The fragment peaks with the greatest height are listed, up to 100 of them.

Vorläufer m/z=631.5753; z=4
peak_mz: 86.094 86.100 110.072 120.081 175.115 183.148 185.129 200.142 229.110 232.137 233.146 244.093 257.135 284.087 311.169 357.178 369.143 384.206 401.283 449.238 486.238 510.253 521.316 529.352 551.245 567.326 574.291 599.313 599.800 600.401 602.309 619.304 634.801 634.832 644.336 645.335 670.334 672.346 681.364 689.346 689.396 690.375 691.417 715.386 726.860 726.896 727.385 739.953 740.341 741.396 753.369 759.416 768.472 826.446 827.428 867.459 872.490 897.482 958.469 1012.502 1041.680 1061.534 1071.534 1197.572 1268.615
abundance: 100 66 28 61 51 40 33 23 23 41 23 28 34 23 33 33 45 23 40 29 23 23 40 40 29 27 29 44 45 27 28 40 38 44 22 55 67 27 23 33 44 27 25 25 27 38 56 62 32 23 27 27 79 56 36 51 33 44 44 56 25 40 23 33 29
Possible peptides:
- ATMNLALAGDILAAGQDAHC[Carbamidomethyl]QLLR [probable]
Modifications: carbamidomethylation on C20; Elemental formula: C106H179N33O34S2; Calculated mass: 2522.2734 Da; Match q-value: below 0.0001; From protein: Guanine nucleotide-exchange factor SEC12 (PREB, Q9HCU5); Residues: 71-94
Identified fragments:
86.094  Imm-L/I
110.072  Imm-H
244.093  int(AGD)
357.178  int(LAGD)
401.283  y3
449.238  y7++
529.352  y4
634.801  y11++
670.334  y12++
672.346  y5-NH3
715.386  b7
726.860  y13++
826.446  y6
897.482  y7
958.469  b10
1012.502  y8
1071.534  b11
1197.572  y10
1268.615  y11

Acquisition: The sample was sourced from Homo sapiens. Experimental condition: material: induced pluripotent stem cells; strain: 32R1-P32. Digestion of the proteins employed trypsin. Instrument | TripleTOF 5600.